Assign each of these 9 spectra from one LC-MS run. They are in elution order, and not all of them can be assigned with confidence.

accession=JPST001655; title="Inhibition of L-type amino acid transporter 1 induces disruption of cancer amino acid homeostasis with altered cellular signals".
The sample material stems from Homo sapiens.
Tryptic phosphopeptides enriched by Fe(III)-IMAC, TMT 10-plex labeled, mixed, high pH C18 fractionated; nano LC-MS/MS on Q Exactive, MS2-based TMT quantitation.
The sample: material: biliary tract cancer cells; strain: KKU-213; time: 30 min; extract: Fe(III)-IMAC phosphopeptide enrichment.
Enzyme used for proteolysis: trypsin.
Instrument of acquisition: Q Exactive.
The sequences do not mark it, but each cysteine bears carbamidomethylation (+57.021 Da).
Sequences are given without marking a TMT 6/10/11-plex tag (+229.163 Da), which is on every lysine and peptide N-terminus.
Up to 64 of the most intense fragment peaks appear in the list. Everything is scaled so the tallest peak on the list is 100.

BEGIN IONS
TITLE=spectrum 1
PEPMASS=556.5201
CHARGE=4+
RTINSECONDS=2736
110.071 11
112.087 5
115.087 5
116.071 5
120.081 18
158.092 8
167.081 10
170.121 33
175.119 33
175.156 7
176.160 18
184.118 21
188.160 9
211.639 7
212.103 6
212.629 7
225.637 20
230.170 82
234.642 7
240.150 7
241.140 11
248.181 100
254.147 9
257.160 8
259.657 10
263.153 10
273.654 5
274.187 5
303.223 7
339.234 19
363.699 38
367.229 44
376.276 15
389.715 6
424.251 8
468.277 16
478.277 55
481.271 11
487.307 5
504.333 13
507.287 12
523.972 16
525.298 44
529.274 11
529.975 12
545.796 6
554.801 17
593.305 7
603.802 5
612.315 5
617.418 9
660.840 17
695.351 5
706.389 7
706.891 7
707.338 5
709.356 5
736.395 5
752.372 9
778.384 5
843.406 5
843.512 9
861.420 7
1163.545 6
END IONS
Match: HGFFSLTAVGAT[Phospho]NVGS[Phospho]IR, probability 0.60 or HGFFSLT[Phospho]AVGAT[Phospho]NVGSIR, probability 0.10 or HGFFSLT[Phospho]AVGATNVGS[Phospho]IR, probability 0.05 or HGFFS[Phospho]LT[Phospho]AVGATNVGSIR, probability 0.05
Positional isomers that this scan does not fully resolve.
Assigned peaks (top candidate):
m/z 175.119: y1
m/z 367.229: b1
m/z 184.118: b1++
m/z 424.251: b2
m/z 212.629: b2++
m/z 545.796: b8++
m/z 158.092: y1-NH3
m/z 257.160: y5-H3PO4++
m/z 660.840: y13-H3PO4++
m/z 339.234: a1
m/z 110.071: imm H
m/z 112.087: imm R-NH3
m/z 120.081: imm F
m/z 230.170: cleaved tag

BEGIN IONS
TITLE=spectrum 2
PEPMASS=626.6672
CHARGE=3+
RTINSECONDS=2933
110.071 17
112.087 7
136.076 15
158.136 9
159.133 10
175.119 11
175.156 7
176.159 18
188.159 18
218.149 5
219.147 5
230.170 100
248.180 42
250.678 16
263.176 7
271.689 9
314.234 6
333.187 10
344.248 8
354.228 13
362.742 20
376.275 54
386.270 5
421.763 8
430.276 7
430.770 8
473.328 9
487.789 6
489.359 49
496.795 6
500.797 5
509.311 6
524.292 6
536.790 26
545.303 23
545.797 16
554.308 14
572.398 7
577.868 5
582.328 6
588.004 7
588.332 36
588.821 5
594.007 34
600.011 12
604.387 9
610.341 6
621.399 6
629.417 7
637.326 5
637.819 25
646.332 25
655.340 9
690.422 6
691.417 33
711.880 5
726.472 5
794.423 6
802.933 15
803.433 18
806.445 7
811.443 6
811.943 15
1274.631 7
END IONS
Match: RRLS[Phospho]YSDSDLK, probability 0.95 or RRLSYS[Phospho]DSDLK, probability 0.05
Positional isomers that this scan does not fully resolve.
Assigned peaks (top candidate):
m/z 376.275: y1
m/z 489.359: y2
m/z 604.387: y3
m/z 691.417: y4
m/z 806.445: y5
m/z 386.270: b1
m/z 271.689: b2++
m/z 263.176: b2-NH3++
m/z 362.742: b4-H3PO4++
m/z 487.789: b6-H3PO4++
m/z 545.303: b7-H3PO4++
m/z 588.821: b8-H3PO4++
m/z 646.332: b9-H3PO4++
m/z 594.007: prec-H3PO4+++
m/z 112.087: imm R-NH3
m/z 136.076: imm Y
m/z 230.170: cleaved tag

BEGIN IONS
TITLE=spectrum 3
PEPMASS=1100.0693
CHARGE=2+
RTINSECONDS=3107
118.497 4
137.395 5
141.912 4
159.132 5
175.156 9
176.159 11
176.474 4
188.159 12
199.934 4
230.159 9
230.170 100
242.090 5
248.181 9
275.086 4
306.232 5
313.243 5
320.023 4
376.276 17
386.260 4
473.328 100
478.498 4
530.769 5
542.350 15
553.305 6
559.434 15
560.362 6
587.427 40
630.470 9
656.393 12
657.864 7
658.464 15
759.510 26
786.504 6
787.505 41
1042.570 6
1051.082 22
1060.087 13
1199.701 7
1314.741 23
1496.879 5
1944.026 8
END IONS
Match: KAEPSEVDMNS[Phospho]PK, probability 0.99
Assigned peaks:
m/z 376.276: y1
m/z 473.328: y2
m/z 587.427: b1
m/z 658.464: b2
m/z 787.505: b3
m/z 1199.701: b7
m/z 657.864: b8++
m/z 542.350: y3-H3PO4
m/z 656.393: y4-H3PO4
m/z 559.434: a1
m/z 630.470: a2
m/z 759.510: a3
m/z 1051.082: prec-H3PO4++
m/z 230.170: cleaved tag

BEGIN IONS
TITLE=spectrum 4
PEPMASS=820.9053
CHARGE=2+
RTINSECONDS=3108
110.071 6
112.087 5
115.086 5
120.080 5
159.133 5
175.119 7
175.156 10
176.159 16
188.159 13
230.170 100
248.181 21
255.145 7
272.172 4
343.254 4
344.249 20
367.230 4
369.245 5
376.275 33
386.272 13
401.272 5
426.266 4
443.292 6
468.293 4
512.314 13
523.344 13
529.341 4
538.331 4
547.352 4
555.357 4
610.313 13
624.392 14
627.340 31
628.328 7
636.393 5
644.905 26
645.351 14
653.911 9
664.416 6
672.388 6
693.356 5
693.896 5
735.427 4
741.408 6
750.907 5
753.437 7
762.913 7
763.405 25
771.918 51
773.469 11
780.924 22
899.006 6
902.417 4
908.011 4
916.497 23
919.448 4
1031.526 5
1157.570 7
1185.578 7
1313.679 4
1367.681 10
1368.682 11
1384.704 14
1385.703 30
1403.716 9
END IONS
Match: RGS[Phospho]DYETFK, probability 0.99
Assigned peaks:
m/z 376.275: y1
m/z 523.344: y2
m/z 624.392: y3
m/z 753.437: y4
m/z 916.497: y5
m/z 1031.526: y6
m/z 386.272: b1
m/z 443.292: b2
m/z 735.427: y4-H2O
m/z 1157.570: y8-H3PO4
m/z 426.266: b2-NH3
m/z 512.314: b3-H3PO4
m/z 627.340: b4-H3PO4
m/z 919.448: b6-H3PO4
m/z 771.918: prec-H3PO4++
m/z 112.087: imm R-NH3
m/z 120.080: imm F
m/z 230.170: cleaved tag

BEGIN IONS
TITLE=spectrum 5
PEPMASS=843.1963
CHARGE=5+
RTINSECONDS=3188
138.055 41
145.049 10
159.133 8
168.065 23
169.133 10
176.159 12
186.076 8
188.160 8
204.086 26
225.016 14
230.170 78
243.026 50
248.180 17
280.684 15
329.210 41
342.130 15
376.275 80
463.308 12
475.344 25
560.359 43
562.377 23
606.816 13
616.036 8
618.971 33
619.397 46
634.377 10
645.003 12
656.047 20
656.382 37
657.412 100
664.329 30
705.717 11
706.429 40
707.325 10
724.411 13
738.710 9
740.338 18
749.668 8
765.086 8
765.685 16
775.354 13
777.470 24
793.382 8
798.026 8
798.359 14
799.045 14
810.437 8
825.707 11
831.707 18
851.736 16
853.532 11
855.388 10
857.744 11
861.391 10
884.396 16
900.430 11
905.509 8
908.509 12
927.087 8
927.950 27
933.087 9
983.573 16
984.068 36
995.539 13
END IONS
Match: EHEDKDDASGRSS[Phospho]PCLSTASQM[Oxidation]SSVSMASGSVK, probability 0.50 or EHEDKDDAS[Phospho]GRSSPCLSTASQM[Oxidation]SSVSMASGSVK, probability 0.15 or EHEDKDDASGRS[Phospho]SPCLSTASQM[Oxidation]SSVSMASGSVK, probability 0.15
Positional isomers that this scan does not fully resolve.
Assigned peaks (top candidate):
m/z 376.275: y1
m/z 475.344: y2
m/z 562.377: y3
m/z 619.397: y4
m/z 706.429: y5
m/z 777.470: y6
m/z 908.509: y7
m/z 995.539: y8
m/z 740.338: b4
m/z 606.816: b6++
m/z 664.329: b7++
m/z 861.391: b19+++
m/z 933.087: b21+++
m/z 927.950: b13-H3PO4++
m/z 230.170: cleaved tag

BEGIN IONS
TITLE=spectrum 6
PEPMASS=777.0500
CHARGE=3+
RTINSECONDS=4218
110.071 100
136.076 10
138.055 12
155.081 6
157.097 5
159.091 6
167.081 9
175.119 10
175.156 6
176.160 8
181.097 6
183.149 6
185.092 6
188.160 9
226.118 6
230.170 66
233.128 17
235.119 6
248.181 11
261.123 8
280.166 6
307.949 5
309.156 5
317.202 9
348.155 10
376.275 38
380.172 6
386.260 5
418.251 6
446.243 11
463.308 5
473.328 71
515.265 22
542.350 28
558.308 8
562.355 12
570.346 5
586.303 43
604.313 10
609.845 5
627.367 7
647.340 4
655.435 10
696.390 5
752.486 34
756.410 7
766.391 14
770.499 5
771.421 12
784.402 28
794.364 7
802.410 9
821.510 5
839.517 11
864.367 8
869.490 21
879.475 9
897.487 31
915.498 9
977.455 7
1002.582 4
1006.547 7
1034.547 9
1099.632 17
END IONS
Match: SES[Phospho]APTLHPYSPLS[Phospho]PK, probability 0.80 or SESAPT[Phospho]LHPYSPLS[Phospho]PK, probability 0.15
Positional isomers that this scan does not fully resolve.
Assigned peaks (top candidate):
m/z 376.275: y1
m/z 473.328: y2
m/z 317.202: b1
m/z 446.243: b2
m/z 542.350: y3-H3PO4
m/z 655.435: y4-H3PO4
m/z 752.486: y5-H3PO4
m/z 839.517: y6-H3PO4
m/z 1002.582: y7-H3PO4
m/z 1099.632: y8-H3PO4
m/z 766.391: y11-NH3++
m/z 515.265: b3-H3PO4
m/z 586.303: b4-H3PO4
m/z 784.402: b6-H3PO4
m/z 864.367: b6-H2O
m/z 897.487: b7-H3PO4
m/z 977.455: b7-H2O
m/z 1034.547: b8-H3PO4
m/z 418.251: a2
m/z 157.097: SP-CO internal
m/z 167.081: SP-H2O internal
m/z 185.092: SP internal
m/z 233.128: PY-CO internal
m/z 235.119: HP internal
m/z 261.123: PY internal
m/z 348.155: PYS internal
m/z 110.071: imm H
m/z 136.076: imm Y
m/z 230.170: cleaved tag

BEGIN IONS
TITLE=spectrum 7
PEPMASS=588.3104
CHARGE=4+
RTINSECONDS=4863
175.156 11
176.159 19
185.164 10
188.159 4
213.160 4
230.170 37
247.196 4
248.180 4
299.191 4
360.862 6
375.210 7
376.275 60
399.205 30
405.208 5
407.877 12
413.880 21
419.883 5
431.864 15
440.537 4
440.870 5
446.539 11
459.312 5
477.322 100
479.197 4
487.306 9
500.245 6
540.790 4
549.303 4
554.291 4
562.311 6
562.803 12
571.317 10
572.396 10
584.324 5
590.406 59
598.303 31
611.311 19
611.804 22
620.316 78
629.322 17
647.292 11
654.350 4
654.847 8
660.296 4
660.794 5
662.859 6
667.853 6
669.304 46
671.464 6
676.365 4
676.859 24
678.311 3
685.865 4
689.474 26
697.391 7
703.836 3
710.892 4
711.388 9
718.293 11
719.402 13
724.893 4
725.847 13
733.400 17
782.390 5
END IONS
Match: S[Phospho]TS[Phospho]RDRLDDIIVLTK, probability 0.45 or S[Phospho]T[Phospho]SRDRLDDIIVLTK, probability 0.40 or ST[Phospho]S[Phospho]RDRLDDIIVLTK, probability 0.15
Positional isomers that this scan does not fully resolve.
Assigned peaks (top candidate):
m/z 376.275: y1
m/z 477.322: y2
m/z 590.406: y3
m/z 689.474: y4
m/z 718.293: b9++
m/z 479.197: b9+++
m/z 459.312: y2-H2O
m/z 572.396: y3-H2O
m/z 671.464: y4-H2O
m/z 669.304: b9-H3PO4++
m/z 725.847: b10-H3PO4++
m/z 782.390: b11-H3PO4++
m/z 185.164: IV-CO internal
m/z 213.160: IV internal
m/z 500.245: DRLD internal
m/z 230.170: cleaved tag

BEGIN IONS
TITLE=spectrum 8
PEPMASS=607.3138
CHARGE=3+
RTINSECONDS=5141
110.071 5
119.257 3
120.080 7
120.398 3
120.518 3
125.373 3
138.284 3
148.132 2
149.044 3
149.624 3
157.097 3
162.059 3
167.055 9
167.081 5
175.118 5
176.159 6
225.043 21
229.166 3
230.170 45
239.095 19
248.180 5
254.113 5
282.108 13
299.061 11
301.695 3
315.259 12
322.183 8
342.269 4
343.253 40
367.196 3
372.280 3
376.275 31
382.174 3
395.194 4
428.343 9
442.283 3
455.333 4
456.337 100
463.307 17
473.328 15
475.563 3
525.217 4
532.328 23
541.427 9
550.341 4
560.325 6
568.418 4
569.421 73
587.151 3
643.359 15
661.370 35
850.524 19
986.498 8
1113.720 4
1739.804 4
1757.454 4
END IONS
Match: ILIPS[Phospho]DIES[Phospho]SK, probability 0.99
Assigned peaks:
m/z 376.275: y1
m/z 463.307: y2
m/z 343.253: b1
m/z 456.337: b2
m/z 569.421: b3
m/z 532.328: y3-H3PO4
m/z 661.370: y4-H3PO4
m/z 850.524: b6-H3PO4
m/z 315.259: a1
m/z 428.343: a2
m/z 541.427: a3
m/z 230.170: cleaved tag

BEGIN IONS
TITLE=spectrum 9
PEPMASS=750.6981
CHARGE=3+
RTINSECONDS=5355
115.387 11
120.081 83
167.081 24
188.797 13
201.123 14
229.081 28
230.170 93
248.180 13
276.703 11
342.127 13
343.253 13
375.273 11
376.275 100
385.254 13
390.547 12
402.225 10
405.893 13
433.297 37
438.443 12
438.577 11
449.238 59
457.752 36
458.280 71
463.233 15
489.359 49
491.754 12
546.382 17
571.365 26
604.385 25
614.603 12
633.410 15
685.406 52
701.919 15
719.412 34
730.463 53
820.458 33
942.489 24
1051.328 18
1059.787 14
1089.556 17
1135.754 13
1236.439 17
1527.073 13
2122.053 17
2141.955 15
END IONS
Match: IDINMS[Phospho]GFNETDDLK, probability 0.99
Assigned peaks:
m/z 376.275: y1
m/z 489.359: y2
m/z 604.385: y3
m/z 719.412: y4
m/z 820.458: y5
m/z 343.253: b1
m/z 458.280: b2
m/z 571.365: b3
m/z 685.406: b4
m/z 942.489: b7-H3PO4
m/z 1089.556: b8-H3PO4
m/z 120.081: imm F
m/z 230.170: cleaved tag